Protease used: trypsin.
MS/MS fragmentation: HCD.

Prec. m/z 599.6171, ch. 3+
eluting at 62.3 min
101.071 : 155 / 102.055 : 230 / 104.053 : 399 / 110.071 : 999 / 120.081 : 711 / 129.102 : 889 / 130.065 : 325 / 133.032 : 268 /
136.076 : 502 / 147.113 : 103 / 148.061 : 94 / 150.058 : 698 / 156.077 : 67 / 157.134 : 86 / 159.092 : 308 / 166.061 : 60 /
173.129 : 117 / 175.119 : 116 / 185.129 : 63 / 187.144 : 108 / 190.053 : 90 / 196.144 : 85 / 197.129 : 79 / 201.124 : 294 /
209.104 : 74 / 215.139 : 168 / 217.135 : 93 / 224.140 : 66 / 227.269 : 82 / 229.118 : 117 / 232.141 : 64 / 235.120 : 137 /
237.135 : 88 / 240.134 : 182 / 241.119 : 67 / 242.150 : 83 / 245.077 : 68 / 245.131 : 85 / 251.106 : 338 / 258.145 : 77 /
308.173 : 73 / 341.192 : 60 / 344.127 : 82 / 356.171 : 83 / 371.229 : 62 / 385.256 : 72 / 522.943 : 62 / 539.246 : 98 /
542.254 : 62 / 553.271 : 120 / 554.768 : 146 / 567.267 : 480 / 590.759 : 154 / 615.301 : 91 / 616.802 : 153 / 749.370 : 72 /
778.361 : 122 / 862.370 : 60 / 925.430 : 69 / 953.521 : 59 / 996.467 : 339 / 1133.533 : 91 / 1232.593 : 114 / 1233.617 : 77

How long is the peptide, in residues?
It contains 14 residues.

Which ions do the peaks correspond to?
- y1, 150.058
- y2, 251.106
- b2, 258.145
- b3, 371.229
- b5, 615.301
- b6, 778.361
- b7, 925.430
- b8, 996.467
- b9, 1133.533
- b9 2+, 567.267
- b10, 1232.593
- b10 2+, 616.802
- b2-H2O, 240.134
- b2-NH3, 241.119
- b4-NH3 2+, 235.120
- internal-ID-CO, 201.124
- internal-AH, 209.104
- internal-ID, 229.118
- internal-HV, 237.135
- internal-DE, 245.077
- internal-AHV, 308.173
- internal-FAH, 356.171
- immonium Q, 101.071
- immonium E, 102.055
- immonium M, 104.053
- immonium H, 110.071
- immonium F, 120.081
- immonium Y, 136.076
- immonium W, 159.092

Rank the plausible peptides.
1. KEIDEYFAHVWQTM (prob. 99%)

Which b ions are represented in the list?
b2, b3, b5, b6, b7, b8, b9 and b10.